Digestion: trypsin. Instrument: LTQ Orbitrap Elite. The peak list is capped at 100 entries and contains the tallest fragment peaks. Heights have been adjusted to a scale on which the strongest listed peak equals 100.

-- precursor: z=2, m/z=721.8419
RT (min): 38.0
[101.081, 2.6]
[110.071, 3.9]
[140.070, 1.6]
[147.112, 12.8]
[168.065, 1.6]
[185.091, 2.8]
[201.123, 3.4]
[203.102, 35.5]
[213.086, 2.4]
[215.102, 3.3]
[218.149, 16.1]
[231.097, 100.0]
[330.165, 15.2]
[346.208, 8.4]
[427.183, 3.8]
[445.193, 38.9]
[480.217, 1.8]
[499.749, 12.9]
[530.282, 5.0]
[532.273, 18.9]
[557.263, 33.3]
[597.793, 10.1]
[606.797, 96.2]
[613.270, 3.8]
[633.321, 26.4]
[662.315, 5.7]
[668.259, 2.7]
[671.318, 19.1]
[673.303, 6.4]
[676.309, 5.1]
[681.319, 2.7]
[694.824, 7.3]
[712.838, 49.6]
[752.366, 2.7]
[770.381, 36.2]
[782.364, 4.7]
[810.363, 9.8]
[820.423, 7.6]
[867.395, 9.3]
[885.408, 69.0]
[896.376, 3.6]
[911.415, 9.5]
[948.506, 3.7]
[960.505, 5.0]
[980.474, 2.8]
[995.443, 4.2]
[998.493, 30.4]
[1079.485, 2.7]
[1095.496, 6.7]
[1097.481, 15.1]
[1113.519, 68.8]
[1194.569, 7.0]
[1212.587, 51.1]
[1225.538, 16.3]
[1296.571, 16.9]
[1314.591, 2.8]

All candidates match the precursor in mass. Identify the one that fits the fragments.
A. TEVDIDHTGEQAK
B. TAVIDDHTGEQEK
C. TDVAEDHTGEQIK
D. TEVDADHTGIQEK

A, i.e. TEVDIDHTGEQAK. How many b and y ions does each candidate match? 24 for A, 4 for B, 3 for C and 12 for D.

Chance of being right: 99%
Peaks accounted for:
110.07: H immonium
147.11: y1
201.12: y2-NH3
203.10: a2
213.09: b2-H2O
215.10: VD internal
218.15: y2
231.10: b2
330.17: b3
346.21: y3
427.18: b4-H2O
445.19: b4
499.75: y9++
532.27: y5
557.26: y10++
597.79: y11-H2O++
606.80: y11++
613.27: b11++
633.32: y6
662.32: y12-H2O++
671.32: y12++
673.30: b6
712.84: p-H2O++
752.37: y7-H2O
770.38: y7
782.36: a7
810.36: b7
867.40: y8-H2O
885.41: y8
911.42: b8
980.47: y9-H2O
998.49: y9
1097.48: b10
1113.52: y10
1194.57: y11-H2O
1212.59: y11
1225.54: b11
1296.57: b12